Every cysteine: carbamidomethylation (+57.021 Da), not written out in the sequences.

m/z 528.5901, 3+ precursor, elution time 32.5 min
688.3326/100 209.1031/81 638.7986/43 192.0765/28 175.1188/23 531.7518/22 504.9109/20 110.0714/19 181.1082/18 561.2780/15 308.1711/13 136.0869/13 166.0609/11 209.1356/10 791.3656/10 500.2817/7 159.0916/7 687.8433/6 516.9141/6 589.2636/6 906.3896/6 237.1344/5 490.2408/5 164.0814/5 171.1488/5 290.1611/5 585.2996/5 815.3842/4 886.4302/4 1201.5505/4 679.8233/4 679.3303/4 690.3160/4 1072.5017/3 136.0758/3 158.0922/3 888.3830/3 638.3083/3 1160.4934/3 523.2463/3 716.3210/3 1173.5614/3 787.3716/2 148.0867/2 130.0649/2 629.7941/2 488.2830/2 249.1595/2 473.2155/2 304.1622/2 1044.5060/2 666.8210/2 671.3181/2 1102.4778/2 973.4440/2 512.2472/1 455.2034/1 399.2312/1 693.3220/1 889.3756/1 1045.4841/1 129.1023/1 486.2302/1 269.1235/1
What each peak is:
175.1188: y(1) +R
304.1622: y(2) +Q[Deamidated]
490.2408: y(3) +W
561.2780: y(4) +A
690.3160: y(5) +E
791.3656: y(6) +T
906.3896: y(7) +D
531.7518: y(8)^2 +R
589.2636: y(9)^2 +D
638.7986: y(10)^2 +V
688.3326: y(11)^2 +V
504.9109: y(12)^3 +H
209.1031: b(2) +AH
308.1711: b(3) +V
512.2472: b(9)^2
158.0922: y(1)-17
473.2155: y(3)-17
888.3830: y(7)-18
889.3756: y(7)-17
1160.4934: y(9)-17
629.7941: y(10)-18^2
679.3303: y(11)-18^2
679.8233: y(11)-17^2
290.1611: b(3)-18
181.1082: a(2)
237.1344: internal-HV
486.2302: internal-VDRD
110.0714: imm(H)
159.0916: imm(W)
Possible identities:
  AHVVDRDTEAWQ[Deamidated]R: high
Formula: C67H102N22O23
Precursor error: -0.2 ppm
Matched intensity: 74%
Backbone bonds with an ion: 12 of 12
Taxon: Homo sapiens
Order not shown by the fragments: none

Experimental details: The sample material stems from Homo sapiens. The proteins had been digested by trypsin. Precursors were fragmented using HCD.